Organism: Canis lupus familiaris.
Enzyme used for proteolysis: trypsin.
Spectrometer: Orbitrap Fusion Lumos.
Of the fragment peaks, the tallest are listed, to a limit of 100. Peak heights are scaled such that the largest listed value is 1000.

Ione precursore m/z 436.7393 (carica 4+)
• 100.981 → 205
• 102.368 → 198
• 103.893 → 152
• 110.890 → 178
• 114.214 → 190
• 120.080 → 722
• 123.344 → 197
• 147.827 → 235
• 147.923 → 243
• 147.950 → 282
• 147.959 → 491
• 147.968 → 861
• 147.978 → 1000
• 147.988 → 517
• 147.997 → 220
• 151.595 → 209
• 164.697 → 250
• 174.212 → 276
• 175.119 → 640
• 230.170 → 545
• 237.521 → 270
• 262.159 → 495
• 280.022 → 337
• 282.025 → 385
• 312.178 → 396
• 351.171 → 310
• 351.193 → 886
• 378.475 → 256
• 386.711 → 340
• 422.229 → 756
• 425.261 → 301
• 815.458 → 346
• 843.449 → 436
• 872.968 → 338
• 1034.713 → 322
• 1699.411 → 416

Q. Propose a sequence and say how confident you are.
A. (tmt)-READAALFSELHR
Assignment confidence: 99%

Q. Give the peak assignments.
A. 175.119 = y1 | 312.178 = y2 | 425.261 = y3 | 351.193 = b4++ | 386.711 = b5++ | 843.449 = b6 | 422.229 = b6++ | 815.458 = a6 | 120.080 = Imm-F | 230.170 = cleaved tag

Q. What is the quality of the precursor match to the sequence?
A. Against the calculated m/z of 436.7389, the error is +0.8 ppm.

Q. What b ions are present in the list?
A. b4, b5 and b6.

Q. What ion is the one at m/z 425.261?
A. You are looking at y3 at m/z 425.261, which corresponds to the last 3 residues (LHR), charge 1+.